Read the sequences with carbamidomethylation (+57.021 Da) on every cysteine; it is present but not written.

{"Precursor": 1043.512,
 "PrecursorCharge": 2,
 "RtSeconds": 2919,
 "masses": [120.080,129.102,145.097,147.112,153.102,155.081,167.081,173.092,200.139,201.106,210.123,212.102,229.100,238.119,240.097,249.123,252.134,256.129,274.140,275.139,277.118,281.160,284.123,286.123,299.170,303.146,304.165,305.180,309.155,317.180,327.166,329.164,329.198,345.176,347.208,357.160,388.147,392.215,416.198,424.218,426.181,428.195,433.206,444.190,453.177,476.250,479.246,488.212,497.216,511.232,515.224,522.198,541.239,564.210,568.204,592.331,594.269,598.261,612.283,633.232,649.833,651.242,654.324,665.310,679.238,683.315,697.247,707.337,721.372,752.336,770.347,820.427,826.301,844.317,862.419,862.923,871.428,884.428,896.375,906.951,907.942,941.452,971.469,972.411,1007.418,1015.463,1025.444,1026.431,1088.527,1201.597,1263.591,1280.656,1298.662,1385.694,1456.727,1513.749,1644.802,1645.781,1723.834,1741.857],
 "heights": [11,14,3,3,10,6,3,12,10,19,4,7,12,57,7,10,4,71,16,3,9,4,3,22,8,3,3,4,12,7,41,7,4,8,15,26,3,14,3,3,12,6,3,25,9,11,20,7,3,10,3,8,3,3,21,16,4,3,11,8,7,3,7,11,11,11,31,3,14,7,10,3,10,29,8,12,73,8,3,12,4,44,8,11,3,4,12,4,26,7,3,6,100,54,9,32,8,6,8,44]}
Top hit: ATTAPMGASPLFGYELSSGTK (confidence 0.99)
Mods: none
Molecular formula: C92H144N22O31S
Bond coverage: 18 of 20
Organism: Homo sapiens
Order not shown by the fragments: A1-T2, G19-T20
Explained peaks:
120.080: immonium F
129.102: y1-H2O
145.097: a2
147.112: y1
155.081: b2-H2O
173.092: b2
201.106: internal-PM-CO
229.100: internal-PM
256.129: b3-H2O
274.140: b3
286.123: internal-PMG
305.180: y3
317.180: a4
327.166: b4-H2O
345.176: b4
357.160: internal-APMG
392.215: y4
424.218: b5-H2O
444.190: internal-PMGAS
479.246: y5
592.331: y6
612.283: b7-H2O
649.833: y12 2+
683.315: b8-H2O
707.337: internal-PLFGYE
721.372: y7
770.347: b9-H2O
862.419: y17-H2O 2+
862.923: y17-NH3 2+
871.428: y17 2+
884.428: y8
906.951: y18 2+
941.452: y9
1088.527: y10
1201.597: y11
1280.656: y12-H2O
1298.662: y12
1385.694: y13
1456.727: y14
1513.749: y15
1644.802: y16
1723.834: y17-H2O
1741.857: y17

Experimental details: The sample was taken from Homo sapiens. Fragmentation was done with HCD.